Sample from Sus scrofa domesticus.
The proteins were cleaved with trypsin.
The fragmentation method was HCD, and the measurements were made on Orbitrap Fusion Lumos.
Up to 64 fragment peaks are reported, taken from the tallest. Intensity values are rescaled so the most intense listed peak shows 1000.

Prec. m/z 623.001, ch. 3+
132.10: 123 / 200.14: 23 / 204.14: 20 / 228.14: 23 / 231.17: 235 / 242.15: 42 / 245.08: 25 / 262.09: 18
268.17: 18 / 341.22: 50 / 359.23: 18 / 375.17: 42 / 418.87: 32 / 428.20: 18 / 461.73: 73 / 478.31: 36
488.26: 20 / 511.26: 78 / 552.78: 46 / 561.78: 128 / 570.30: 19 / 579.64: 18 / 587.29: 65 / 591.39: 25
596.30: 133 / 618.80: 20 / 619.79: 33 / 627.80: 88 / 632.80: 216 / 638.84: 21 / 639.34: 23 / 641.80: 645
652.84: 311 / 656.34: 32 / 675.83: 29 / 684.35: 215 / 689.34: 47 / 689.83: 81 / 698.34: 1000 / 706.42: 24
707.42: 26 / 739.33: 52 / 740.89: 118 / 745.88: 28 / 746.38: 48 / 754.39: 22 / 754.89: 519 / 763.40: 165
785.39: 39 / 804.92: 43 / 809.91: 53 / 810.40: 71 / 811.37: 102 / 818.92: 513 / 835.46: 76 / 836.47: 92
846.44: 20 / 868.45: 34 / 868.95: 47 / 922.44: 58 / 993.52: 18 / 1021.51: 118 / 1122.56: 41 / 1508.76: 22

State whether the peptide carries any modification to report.
Yes. Modification(s): carbamidomethylation on C10.

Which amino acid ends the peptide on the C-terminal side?
Leucine or isoleucine (L/I)

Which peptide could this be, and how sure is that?
QRLEEEHVTC(cam)LLQVL
Match probability: 99%

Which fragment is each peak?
[(132.10, "y1"), (231.17, "y2"), (359.23, "y3"), (656.34, "b5"), (785.39, "b6"), (922.44, "b7"), (461.73, "b7 2+"), (1021.51, "b8"), (511.26, "b8 2+"), (1122.56, "b9"), (561.78, "b9 2+"), (641.80, "b10 2+"), (698.34, "b11 2+"), (1508.76, "b12"), (754.89, "b12 2+"), (818.92, "b13 2+"), (868.45, "b14 2+"), (341.22, "y3-H2O"), (552.78, "b9-H2O 2+"), (632.80, "b10-H2O 2+"), (689.34, "b11-H2O 2+"), (689.83, "b11-NH3 2+"), (745.88, "b12-H2O 2+"), (746.38, "b12-NH3 2+"), (809.91, "b13-H2O 2+"), (810.40, "b13-NH3 2+"), (993.52, "a8"), (200.14, "int QV-CO"), (228.14, "int QV"), (242.15, "int LQ"), (262.09, "int TC(cam)"), (375.17, "int TC(cam)L"), (488.26, "int TC(cam)LL"), (868.95, "b14 2+ isotope")]

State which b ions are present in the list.
b5, b6, b7, b8, b9, b10, b11, b12, b13 and b14.

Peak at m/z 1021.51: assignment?
Identity of m/z 1021.51: b8 - the first 8 residues (QRLEEEHV), charge 1+.

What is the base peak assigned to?
The peak at m/z 698.34 comes from b11 2+, that is, the first 11 residues (QRLEEEHVTCL), charge 2+.